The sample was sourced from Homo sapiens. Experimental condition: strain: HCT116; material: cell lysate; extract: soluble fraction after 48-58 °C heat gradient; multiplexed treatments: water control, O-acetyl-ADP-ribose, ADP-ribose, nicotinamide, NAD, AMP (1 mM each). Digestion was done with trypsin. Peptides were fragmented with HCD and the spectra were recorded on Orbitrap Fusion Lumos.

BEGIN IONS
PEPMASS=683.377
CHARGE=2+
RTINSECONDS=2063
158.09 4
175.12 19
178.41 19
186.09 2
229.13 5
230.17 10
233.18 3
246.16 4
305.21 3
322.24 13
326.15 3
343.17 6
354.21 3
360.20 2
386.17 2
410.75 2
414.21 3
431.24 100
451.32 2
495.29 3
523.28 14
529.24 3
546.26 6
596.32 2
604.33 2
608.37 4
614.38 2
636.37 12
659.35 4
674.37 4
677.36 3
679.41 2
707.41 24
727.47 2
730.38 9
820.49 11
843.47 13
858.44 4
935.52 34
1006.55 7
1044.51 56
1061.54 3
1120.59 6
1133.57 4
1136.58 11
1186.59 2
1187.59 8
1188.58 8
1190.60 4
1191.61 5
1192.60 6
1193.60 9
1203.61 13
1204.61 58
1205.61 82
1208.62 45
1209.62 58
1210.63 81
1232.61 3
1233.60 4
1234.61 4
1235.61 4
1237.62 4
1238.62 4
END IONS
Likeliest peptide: [+304.2071]-W[+31.9898]LAIDANAR [0.90]
Matched intensity: 36%; Protein match: Importin subunit beta-1 (KPNB1, Q14974); Location: 80-88; Organism: Homo sapiens; Measured neutral mass: 1364.739 Da
Fragment assignments: 431.24: y(4), 935.52: b(5), 707.41: b(3), 175.12: y(1), 523.28: b(1), 843.47: y(8), 636.37: b(2), 820.49: b(4), 730.38: y(7), 1006.55: b(6), 343.17: y(3)-NH3, 546.26: y(5), 1120.59: b(7), 229.13: y(2)-NH3, 659.35: y(6), 674.37: precursor-H2O++, 158.09: y(1)-NH3, 246.16: y(2), 608.37: a(2), 529.24: y(5)-NH3, 414.21: y(4)-NH3, 305.21: intact tag, 495.29: a(1), 360.20: y(3), 679.41: a(3)